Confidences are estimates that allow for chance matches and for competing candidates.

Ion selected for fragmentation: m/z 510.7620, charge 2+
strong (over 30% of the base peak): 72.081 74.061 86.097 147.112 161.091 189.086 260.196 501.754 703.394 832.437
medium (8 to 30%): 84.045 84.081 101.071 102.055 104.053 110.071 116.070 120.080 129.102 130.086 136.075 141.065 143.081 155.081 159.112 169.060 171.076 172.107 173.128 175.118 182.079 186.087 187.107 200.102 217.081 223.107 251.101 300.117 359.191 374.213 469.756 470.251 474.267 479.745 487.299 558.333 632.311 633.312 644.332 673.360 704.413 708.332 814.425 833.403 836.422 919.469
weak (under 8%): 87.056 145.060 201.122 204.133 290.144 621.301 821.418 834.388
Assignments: imm(L/I) (86.10) | a_2 (161.09) | precursor-18^2+ (501.75) | a_1 (74.06) | y_7 (832.44) | b_2 (189.09) | y_6 (703.39) | y_1 (147.11) | y_2 (260.20) | y_1-18 (129.10) | imm(E) (102.06) | imm(E-18) (84.05) | b_2-18 (171.08) | imm(K-17) (84.08) | y_8 (919.47) | y_1-17 (130.09) | internal-SE (217.08) | y_7-18 (814.43) | b_3-18 (300.12) | imm(N) (87.06)
Ranked matches:
  TSESENLLK, near certain, 99%
Explained intensity: 51%; Backbone bonds with an ion: 5 of 8; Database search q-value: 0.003; Residues whose order the peaks leave open: S4-L7

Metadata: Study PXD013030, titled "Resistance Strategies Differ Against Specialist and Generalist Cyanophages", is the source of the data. Experimental condition: organism: Synechococcus; treatment: cyanophage infection. The protein sample was treated with trypsin for digestion. Acquisition details: instrument Q Exactive, fragmentation HCD.